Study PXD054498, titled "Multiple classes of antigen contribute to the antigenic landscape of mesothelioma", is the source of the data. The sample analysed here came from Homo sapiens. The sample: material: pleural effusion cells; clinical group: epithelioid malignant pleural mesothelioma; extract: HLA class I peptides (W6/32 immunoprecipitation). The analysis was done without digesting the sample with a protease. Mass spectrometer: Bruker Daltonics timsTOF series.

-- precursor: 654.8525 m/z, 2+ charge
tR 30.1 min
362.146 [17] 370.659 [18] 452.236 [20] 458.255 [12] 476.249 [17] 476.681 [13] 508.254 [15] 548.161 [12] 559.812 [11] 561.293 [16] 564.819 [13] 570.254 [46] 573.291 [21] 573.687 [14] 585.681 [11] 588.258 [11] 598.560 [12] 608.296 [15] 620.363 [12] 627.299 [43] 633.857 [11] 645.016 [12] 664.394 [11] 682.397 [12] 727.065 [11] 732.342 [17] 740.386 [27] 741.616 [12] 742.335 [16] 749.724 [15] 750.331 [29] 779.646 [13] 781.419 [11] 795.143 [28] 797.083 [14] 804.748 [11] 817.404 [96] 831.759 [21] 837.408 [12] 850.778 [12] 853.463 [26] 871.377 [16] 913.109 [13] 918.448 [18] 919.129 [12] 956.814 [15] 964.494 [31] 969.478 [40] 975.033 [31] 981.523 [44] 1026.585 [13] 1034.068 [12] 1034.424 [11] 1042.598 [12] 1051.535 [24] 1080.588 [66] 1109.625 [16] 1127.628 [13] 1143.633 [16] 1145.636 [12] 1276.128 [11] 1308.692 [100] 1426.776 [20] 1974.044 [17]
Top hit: VEVQLLESKTY
ID confidence: 99%
Modifications: none
Formula: C59H97N13O20
Error: -5.2 ppm
Share of listed intensity explained: 30%
Bonds covered: 7 of 10
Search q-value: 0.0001
Protein match: 26S proteasome non-ATPase regulatory subunit 11 (PSMD11, O00231)
Location: 167-177
Organism: Homo sapiens
Measured neutral mass: 1307.690 Da
Residues the ladder does not order: V1-E2, E7-K9
Peak assignments: 1308.692 is precursor | 1080.588 is y9 | 981.523 is y8 | 627.299 is y5 | 964.494 is y8-NH3 | 740.386 is y6 | 853.463 is y7 | 1109.625 is b10-H2O | 1026.585 is b9 | 1127.628 is b10 | 458.255 is LESK internal | 664.394 is b6-H2O